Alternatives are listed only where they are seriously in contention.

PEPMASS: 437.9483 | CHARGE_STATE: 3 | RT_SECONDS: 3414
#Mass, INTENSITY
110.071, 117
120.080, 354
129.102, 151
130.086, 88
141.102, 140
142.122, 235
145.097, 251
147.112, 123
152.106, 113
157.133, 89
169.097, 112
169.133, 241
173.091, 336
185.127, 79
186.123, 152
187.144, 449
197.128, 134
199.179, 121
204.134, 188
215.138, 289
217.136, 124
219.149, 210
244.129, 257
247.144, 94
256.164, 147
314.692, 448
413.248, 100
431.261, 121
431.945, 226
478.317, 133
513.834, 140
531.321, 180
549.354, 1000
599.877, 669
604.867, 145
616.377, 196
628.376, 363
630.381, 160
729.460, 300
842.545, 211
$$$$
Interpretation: LTAALILK[Carbamidomethyl]NIGK (90%)
PTMs: carbamidomethylation on K8
Chemical formula: C60H110N16O16
Mass error: -4.2 ppm
Bonds covered: 10 of 11
Neutral mass: 1310.823 Da
Order not fixed by the main ion series: N9-I10
Ion assignments: 129.102 (y1-H2O); 130.086 (y1-NH3); 145.097 (internal-TA-CO); 147.112 (y1); 157.133 (internal-AL-CO); 173.091 (internal-TA); 185.127 (internal-AL); 186.123 (y2-H2O); 187.144 (a2); 197.128 (b2-H2O); 204.134 (y2); 215.138 (b2); 244.129 (internal-TAA); 256.164 (internal-AAL); 413.248 (y4-H2O); 431.261 (y4); 431.945 (precursor-H2O³⁺); 478.317 (y8²⁺); 513.834 (y9²⁺); 549.354 (y10²⁺); 599.877 (y11²⁺); 616.377 (y5); 729.460 (y6); 842.545 (y7)

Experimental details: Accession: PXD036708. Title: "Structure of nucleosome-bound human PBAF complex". The sample was obtained from Homo sapiens. Sample details: strain: Expi293F; material: purified recombinant PBAF complex bound to acetylated nucleosome; treatment: DSS cross-linking with ADP-BeF3. Digestion of the proteins employed trypsin. Mass spectrometer Q Exactive, fragmentation HCD.